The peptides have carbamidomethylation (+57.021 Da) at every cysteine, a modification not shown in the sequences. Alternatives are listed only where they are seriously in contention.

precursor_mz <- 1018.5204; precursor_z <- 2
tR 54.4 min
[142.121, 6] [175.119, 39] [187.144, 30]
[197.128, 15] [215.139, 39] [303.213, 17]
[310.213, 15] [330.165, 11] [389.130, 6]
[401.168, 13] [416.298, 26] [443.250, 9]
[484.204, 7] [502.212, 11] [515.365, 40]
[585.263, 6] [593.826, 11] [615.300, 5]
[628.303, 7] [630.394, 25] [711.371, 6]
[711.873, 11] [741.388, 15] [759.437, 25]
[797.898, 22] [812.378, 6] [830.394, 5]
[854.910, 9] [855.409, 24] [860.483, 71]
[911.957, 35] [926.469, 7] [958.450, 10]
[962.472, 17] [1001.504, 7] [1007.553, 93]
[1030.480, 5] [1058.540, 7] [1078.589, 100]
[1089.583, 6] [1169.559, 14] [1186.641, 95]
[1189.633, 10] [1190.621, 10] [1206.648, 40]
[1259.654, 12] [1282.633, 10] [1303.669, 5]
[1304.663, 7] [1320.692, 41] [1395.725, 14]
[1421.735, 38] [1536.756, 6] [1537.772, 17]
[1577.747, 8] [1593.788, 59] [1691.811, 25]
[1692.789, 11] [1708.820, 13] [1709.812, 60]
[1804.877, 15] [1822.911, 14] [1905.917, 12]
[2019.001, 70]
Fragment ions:
mz,ion
175.119,y1
303.213,y2
416.298,y3
515.365,y4
630.394,y5
759.437,y6
860.483,y7
1007.553,y8
1078.589,y9
1206.648,y10
1320.692,y11
1421.735,y12
711.371,y12(2+)
1536.756,y13
1593.788,y14
1708.820,y15
854.910,y15(2+)
215.139,b2
443.250,b4
615.300,b6
830.394,b8
958.450,b9
1303.669,y11-NH3
1804.877,y16-NH3
1905.917,y17-NH3
197.128,b2-H2O
310.213,b3-H2O
812.378,b8-H2O
187.144,a2
330.165,int(TID)
389.130,int(DGDT)
401.168,int(IDGD)
1304.663,y11-NH3 isotope
Proposed sequence: ITIDGDTNQAFTEDVLKR, near certain
Molecular formula: C87H142N24O32 | Precursor mass error: +2.0 ppm | Share of listed intensity explained: 60% | Cleavages seen: 16 of 17 | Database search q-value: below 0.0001 | Species: Sordaria macrospora

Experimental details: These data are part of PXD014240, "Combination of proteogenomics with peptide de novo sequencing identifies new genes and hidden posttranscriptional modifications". The sample was taken from Sordaria macrospora. Proteins were cut into peptides with trypsin.